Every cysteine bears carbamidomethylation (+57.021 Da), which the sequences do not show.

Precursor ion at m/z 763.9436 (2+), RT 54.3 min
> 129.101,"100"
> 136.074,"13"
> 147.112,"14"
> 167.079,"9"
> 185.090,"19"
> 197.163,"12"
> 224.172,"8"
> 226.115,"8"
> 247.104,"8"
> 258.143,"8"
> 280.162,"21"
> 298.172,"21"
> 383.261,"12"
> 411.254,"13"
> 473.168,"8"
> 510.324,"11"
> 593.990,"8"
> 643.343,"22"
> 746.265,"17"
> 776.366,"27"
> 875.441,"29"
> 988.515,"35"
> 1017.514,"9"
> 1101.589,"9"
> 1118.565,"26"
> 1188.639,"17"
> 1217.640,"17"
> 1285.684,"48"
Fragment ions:
- y1, 147.11
- y7, 776.37
- y8, 875.44
- y9, 988.52
- y10, 1101.59
- y11, 1188.64
- y12, 1285.68
- y12²⁺, 643.34
- y1-H2O, 129.10
- y2-NH3, 258.14
- b2-H2O, 224.17
- int LPS-H2O, 280.16
- int LPS, 298.17
- int LPSI, 411.25
- int PSILV, 510.32
Top hit: KLPSILVDEASVQK
Match probability: 90%
Modifications: none
Formula: C68H119N17O22
Calculated monoisotopic mass: 1525.8716 Da
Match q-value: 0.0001
Order not fixed by the main ion series: K1-L2, D8-Q13

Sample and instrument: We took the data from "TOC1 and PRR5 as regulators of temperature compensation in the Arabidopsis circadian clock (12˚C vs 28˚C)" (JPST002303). The sample was prepared from Arabidopsis thaliana. Digestion was done with trypsin. Run on Orbitrap Exploris 480, fragmented with HCD.